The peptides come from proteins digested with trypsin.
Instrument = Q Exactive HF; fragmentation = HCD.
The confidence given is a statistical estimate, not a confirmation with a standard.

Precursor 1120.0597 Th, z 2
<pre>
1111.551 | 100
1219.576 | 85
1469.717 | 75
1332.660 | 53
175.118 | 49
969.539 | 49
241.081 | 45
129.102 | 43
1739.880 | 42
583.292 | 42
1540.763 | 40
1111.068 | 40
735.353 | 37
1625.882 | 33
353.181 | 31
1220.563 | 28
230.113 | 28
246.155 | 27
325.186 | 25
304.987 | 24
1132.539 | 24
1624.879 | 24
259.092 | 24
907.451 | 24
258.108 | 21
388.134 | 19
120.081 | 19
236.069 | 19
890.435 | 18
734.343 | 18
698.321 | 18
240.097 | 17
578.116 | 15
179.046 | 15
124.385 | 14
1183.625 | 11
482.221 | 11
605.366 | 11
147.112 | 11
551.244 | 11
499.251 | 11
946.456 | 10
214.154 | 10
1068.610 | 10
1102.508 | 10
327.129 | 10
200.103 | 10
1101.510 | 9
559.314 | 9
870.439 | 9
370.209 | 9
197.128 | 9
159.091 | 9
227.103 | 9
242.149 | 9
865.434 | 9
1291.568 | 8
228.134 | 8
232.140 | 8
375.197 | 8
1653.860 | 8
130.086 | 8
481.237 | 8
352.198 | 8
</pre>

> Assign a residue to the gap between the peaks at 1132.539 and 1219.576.
Observed difference: 87.037. Matching residue: serine (S). Residue mass: 87.032.

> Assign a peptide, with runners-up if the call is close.
QLQESLAHLSSVEEELAEAR, 99%

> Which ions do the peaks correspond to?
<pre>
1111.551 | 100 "precursor-NH3++"
1219.576 | 85 "y11"
1469.717 | 75 "y13"
1332.660 | 53 "y12"
175.118 | 49 "y1"
969.539 | 49 "unassigned"
241.081 | 45 "EE-H2O internal"
129.102 | 43 "unassigned"
1739.880 | 42 "unassigned"
583.292 | 42 "unassigned"
1540.763 | 40 "y14"
1111.068 | 40 "precursor-H2O++"
735.353 | 37 "y13++"
1625.882 | 33 "unassigned"
353.181 | 31 "b3-NH3"
1220.563 | 28 "unassigned"
230.113 | 28 "QE-CO internal"
246.155 | 27 "y2"
325.186 | 25 "unassigned"
304.987 | 24 "unassigned"
1132.539 | 24 "y10"
1624.879 | 24 "unassigned"
259.092 | 24 "EE internal"
907.451 | 24 "b8"
258.108 | 21 "QE internal"
388.134 | 19 "EEE internal"
120.081 | 19 "unassigned"
236.069 | 19 "unassigned"
890.435 | 18 "b8-NH3"
734.343 | 18 "unassigned"
698.321 | 18 "unassigned"
240.097 | 17 "QE-H2O internal"
578.116 | 15 "unassigned"
179.046 | 15 "unassigned"
124.385 | 14 "unassigned"
1183.625 | 11 "unassigned"
482.221 | 11 "b4-NH3"
605.366 | 11 "unassigned"
147.112 | 11 "unassigned"
551.244 | 11 "unassigned"
499.251 | 11 "b4"
946.456 | 10 "y8"
214.154 | 10 "a2"
1068.610 | 10 "unassigned"
1102.508 | 10 "unassigned"
327.129 | 10 "unassigned"
200.103 | 10 "unassigned"
1101.510 | 9 "unassigned"
559.314 | 9 "y5"
870.439 | 9 "unassigned"
370.209 | 9 "b3"
197.128 | 9 "unassigned"
159.091 | 9 "unassigned"
227.103 | 9 "unassigned"
242.149 | 9 "b2"
865.434 | 9 "unassigned"
1291.568 | 8 "unassigned"
228.134 | 8 "unassigned"
232.140 | 8 "unassigned"
375.197 | 8 "y3"
1653.860 | 8 "y15"
130.086 | 8 "unassigned"
481.237 | 8 "b4-H2O"
352.198 | 8 "b3-H2O"
</pre>